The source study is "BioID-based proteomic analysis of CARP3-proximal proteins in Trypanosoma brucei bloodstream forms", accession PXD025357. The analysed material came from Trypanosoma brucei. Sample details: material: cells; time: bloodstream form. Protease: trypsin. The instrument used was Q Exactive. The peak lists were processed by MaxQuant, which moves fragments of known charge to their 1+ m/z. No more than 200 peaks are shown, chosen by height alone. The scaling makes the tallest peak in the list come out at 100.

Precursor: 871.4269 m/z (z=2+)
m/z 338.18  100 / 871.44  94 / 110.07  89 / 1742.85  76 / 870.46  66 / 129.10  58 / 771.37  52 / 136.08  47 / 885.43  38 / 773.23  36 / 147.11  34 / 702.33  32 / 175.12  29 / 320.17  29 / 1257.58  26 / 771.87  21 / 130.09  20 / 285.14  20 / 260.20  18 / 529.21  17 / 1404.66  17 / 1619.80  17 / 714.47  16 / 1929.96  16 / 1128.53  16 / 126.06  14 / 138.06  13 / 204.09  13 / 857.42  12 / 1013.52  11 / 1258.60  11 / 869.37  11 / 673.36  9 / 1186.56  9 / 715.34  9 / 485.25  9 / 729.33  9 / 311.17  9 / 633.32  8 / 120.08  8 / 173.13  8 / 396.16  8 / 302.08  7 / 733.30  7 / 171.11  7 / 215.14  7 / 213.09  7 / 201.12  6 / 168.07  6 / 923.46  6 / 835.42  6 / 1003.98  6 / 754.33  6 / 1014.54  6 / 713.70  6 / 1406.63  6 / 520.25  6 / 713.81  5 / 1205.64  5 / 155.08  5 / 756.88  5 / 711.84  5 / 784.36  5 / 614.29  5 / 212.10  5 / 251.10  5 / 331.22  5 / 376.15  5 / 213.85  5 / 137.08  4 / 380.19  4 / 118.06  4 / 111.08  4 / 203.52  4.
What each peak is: y1 147.11, y2 260.20, y5 673.36, y7 885.43, y8 1013.52, y11 1404.66, y12++ 771.37, b2 201.12, b3 338.18, b4 485.25, b5 614.29, b6 729.33, b7 857.42, y1-H2O 129.10, y1-NH3 130.09, b3-H2O 320.17, a2 173.13, internal-PD 213.09, internal-YS 251.10, internal-HF 285.14, internal-PDY 376.15, internal-HFED 529.21, H immonium 110.07, F immonium 120.08, Y immonium 136.08, H immonium iso1 111.08, Y immonium iso1 137.08, y12++ iso1 771.87
Peptide matches:
* SLHFEDKPDYSYLK (very strong)
Chemical formula: C81H116N18O25 | Mass error: +1.9 ppm | Backbone bonds with an ion: 9 of 13 | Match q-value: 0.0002 | Observed mass: 1740.839 Da | Order taken from the database: S1-L2, P8-D9, Y10-Y12